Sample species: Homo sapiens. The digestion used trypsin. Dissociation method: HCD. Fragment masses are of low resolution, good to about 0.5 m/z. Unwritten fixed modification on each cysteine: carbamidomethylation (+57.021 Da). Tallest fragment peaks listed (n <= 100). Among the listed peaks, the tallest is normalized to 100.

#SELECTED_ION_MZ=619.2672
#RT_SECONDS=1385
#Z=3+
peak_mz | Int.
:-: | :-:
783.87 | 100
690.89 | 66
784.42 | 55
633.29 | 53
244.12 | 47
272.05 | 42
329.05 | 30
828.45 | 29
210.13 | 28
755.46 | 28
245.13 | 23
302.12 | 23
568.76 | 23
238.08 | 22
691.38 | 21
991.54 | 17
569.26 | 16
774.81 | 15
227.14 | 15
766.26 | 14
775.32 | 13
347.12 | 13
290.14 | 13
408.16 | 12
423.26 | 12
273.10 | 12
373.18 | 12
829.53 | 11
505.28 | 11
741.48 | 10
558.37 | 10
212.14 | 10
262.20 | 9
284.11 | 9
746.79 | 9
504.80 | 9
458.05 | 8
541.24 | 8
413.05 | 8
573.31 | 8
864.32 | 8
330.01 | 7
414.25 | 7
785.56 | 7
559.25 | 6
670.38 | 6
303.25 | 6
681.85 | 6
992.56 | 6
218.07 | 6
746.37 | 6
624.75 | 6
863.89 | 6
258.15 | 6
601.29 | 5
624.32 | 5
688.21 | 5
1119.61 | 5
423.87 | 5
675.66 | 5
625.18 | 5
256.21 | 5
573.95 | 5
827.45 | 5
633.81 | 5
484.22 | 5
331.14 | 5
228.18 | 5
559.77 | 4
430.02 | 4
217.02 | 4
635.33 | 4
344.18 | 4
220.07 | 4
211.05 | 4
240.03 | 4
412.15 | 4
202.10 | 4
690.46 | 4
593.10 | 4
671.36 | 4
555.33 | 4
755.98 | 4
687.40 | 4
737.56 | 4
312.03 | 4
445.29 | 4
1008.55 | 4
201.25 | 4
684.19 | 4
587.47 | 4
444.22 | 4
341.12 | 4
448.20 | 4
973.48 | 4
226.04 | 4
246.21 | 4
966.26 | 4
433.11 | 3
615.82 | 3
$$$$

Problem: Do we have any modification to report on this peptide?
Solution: No, none to report.

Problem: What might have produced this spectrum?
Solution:
1. ECGEDEQYSAENLRR [very high, 99%]

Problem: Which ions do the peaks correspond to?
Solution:
- 262.20: a2
- 272.05: b2-H2O
- 290.14: b2
- 329.05: b3-H2O
- 347.12: b3
- 423.26: y7 2+
- 444.22: y3
- 458.05: b4-H2O
- 504.80: y8 2+
- 558.37: y4
- 568.76: y9 2+
- 633.29: y10 2+
- 687.40: y5
- 690.89: y11 2+
- 741.48: y6-NH3
- 755.46: y12 2+
- 783.87: y13 2+
- 828.45: y7-NH3
- 829.53: y7-NH3 isotope
- 863.89: y14 2+
- 991.54: y8-NH3
- 992.56: y8-NH3 isotope
- 1008.55: y8